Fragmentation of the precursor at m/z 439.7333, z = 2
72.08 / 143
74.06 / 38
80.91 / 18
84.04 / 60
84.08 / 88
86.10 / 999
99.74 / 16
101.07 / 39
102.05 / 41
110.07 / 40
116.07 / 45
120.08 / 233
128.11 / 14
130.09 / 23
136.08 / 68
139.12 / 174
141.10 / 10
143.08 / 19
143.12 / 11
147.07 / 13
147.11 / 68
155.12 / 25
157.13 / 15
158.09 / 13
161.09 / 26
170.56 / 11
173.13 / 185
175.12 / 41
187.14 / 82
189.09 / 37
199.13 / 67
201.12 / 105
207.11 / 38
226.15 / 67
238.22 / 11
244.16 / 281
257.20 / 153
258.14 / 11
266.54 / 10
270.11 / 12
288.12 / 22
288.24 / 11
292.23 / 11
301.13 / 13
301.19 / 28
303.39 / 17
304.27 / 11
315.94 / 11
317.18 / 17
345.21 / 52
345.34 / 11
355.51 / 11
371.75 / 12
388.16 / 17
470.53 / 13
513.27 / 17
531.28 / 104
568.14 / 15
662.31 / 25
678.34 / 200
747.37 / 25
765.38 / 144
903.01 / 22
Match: LSFGETPK
Probability correct: 0.99
Lower-ranked matches: none in contention
Formula: C40H63N9O13 | Calculated monoisotopic mass: 877.4545 Da | Bonds covered: 6 of 7 | Source protein: Dynactin subunit 1 (A0A3Q0KPL2) | Taxon: Schistosoma mansoni | Measured neutral mass: 877.452 Da
Labelled peaks:
72.08 / 143 "unknown"
74.06 / 38 "imm T"
80.91 / 18 "unknown"
84.04 / 60 "imm E-H2O"
84.08 / 88 "imm K-NH3"
86.10 / 999 "imm L/I"
99.74 / 16 "unknown"
101.07 / 39 "unknown"
102.05 / 41 "imm E"
110.07 / 40 "unknown"
116.07 / 45 "unknown"
120.08 / 233 "imm F"
128.11 / 14 "unknown"
130.09 / 23 "y1-NH3"
136.08 / 68 "unknown"
139.12 / 174 "unknown"
141.10 / 10 "unknown"
143.08 / 19 "unknown"
143.12 / 11 "unknown"
147.07 / 13 "unknown"
147.11 / 68 "y1"
155.12 / 25 "unknown"
157.13 / 15 "unknown"
158.09 / 13 "unknown"
161.09 / 26 "unknown"
170.56 / 11 "unknown"
173.13 / 185 "a2"
175.12 / 41 "unknown"
187.14 / 82 "unknown"
189.09 / 37 "unknown"
199.13 / 67 "unknown"
201.12 / 105 "b2"
207.11 / 38 "unknown"
226.15 / 67 "y2-H2O"
238.22 / 11 "unknown"
244.16 / 281 "y2"
257.20 / 153 "unknown"
258.14 / 11 "unknown"
266.54 / 10 "unknown"
270.11 / 12 "int(GET-H2O)"
288.12 / 22 "int(GET)"
288.24 / 11 "unknown"
292.23 / 11 "unknown"
301.13 / 13 "unknown"
301.19 / 28 "unknown"
303.39 / 17 "unknown"
304.27 / 11 "unknown"
315.94 / 11 "unknown"
317.18 / 17 "unknown"
345.21 / 52 "y3"
345.34 / 11 "unknown"
355.51 / 11 "unknown"
371.75 / 12 "unknown"
388.16 / 17 "unknown"
470.53 / 13 "unknown"
513.27 / 17 "y5-H2O"
531.28 / 104 "y5"
568.14 / 15 "unknown"
662.31 / 25 "unknown"
678.34 / 200 "y6"
747.37 / 25 "y7-H2O"
765.38 / 144 "y7"
903.01 / 22 "unknown"

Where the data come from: The analysed material came from Schistosoma mansoni. Digestion protease: trypsin. Source instrument: Q Exactive HF.